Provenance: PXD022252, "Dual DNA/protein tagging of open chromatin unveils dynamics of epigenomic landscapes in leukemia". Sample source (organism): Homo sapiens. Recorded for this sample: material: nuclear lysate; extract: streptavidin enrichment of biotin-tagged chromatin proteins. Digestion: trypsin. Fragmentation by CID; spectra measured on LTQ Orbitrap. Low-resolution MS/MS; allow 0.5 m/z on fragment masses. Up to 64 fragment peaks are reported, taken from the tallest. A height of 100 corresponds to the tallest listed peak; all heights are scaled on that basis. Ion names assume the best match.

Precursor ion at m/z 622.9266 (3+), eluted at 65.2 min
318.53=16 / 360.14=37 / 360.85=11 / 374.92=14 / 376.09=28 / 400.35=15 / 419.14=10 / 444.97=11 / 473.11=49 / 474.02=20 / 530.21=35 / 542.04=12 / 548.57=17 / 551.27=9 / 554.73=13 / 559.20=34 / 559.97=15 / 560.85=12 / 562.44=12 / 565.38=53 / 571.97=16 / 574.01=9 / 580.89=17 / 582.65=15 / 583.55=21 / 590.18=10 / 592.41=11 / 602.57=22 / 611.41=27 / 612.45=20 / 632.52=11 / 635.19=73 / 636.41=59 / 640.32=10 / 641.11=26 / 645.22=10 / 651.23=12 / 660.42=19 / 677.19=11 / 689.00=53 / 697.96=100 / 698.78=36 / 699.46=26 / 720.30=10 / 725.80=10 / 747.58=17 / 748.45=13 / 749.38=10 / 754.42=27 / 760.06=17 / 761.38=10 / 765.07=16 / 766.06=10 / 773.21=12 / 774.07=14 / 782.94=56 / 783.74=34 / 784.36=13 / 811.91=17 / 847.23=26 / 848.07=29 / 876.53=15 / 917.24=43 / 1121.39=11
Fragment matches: 419.14 (y3) | 635.19 (y5) | 582.65 (y10 2+) | 640.32 (y11 2+) | 697.96 (y12 2+) | 754.42 (y13 2+) | 782.94 (y14 2+) | 360.14 (b3) | 473.11 (b4) | 760.06 (b7) | 660.42 (b12 2+) | 847.23 (y15 2+ or b15 2+) | 474.02 (b4 isotope)
Possible sequences: {"(+42.01)-MEGLDDGPDFLSEEDR": 0.99}
PTMs: acetylation on the N-terminus
Formula: C77H115N19O33S
Calculated monoisotopic mass: 1865.7625 Da
Error: -2.4 ppm
Explained intensity: 32%
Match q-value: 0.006
Source protein: Sorting nexin-6 (SNX6, Q9UNH7)
Location: 2-17
Species: Homo sapiens
Order not shown by the fragments: M1-E2, P8-L11, E14-R16